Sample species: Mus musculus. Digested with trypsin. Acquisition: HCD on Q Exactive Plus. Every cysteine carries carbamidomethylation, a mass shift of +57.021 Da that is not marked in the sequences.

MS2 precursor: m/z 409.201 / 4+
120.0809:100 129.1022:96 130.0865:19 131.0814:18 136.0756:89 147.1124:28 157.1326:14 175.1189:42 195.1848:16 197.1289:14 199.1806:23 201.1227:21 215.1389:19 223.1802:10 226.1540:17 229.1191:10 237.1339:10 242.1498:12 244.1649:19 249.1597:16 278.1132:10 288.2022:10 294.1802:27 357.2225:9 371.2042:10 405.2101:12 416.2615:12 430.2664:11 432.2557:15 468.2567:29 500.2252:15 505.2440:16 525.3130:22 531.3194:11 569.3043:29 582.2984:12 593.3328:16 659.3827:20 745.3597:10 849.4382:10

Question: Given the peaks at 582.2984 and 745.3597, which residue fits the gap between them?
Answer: The two peaks differ by 163.0613; this matches tyrosine (Y), residue mass 163.0633.

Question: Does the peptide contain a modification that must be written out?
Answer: No modification to report.

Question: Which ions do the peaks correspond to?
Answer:
mz,ion
120.0809,imm F
129.1022,y1-H2O
130.0865,y1-NH3
136.0756,imm Y
147.1124,y1
226.1540,b2
371.2042,y3
468.2567,y4
500.2252,b4
582.2984,y5
745.3597,y6

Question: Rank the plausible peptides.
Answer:
1. KPNCFELYNPSHK (prob. 99%)

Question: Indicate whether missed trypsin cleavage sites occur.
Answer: No missed cleavages.

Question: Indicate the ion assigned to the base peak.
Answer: The peak at m/z 120.0809 comes from imm F, that is, the immonium ion of phenylalanine.